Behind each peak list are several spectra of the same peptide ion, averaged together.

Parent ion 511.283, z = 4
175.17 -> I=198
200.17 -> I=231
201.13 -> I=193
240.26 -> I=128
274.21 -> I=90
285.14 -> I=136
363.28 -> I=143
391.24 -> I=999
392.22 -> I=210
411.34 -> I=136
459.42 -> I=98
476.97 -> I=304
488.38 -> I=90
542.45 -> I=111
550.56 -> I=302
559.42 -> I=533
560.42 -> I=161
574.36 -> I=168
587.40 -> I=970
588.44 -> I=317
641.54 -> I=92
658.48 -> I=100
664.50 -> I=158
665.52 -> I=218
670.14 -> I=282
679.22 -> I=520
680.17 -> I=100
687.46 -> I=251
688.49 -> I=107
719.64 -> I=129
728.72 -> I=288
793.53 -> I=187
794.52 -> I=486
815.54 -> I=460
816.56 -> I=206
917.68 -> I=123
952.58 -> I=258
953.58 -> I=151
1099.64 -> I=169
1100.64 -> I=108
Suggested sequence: RYAPVVGTVFHQLYHVR - firm, 99%
Share of listed intensity explained: 72%
Bonds covered: 12 of 16
Peak identities: [(391.24, "b3"), (587.40, "b5"), (559.42, "a5"), (679.22, "y11++"), (815.54, "y6"), (588.44, "b5 13C"), (476.97, "y7++"), (550.56, "y8++"), (728.72, "y12++"), (952.58, "y7"), (687.46, "y5"), (392.22, "b3 13C"), (175.17, "y1"), (1099.64, "y8"), (574.36, "y4"), (953.58, "y7 13C"), (363.28, "a3"), (411.34, "y3"), (719.64, "y12-H2O++"), (1100.64, "y8 13C"), (688.49, "y5 13C"), (658.48, "a6"), (641.54, "y10-H2O++"), (488.38, "b4"), (274.21, "y2")]

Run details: Species of origin: Zea mays. The peptide ions were fragmented by HCD. Fragments were measured at unit resolution, so match them within 0.5 m/z.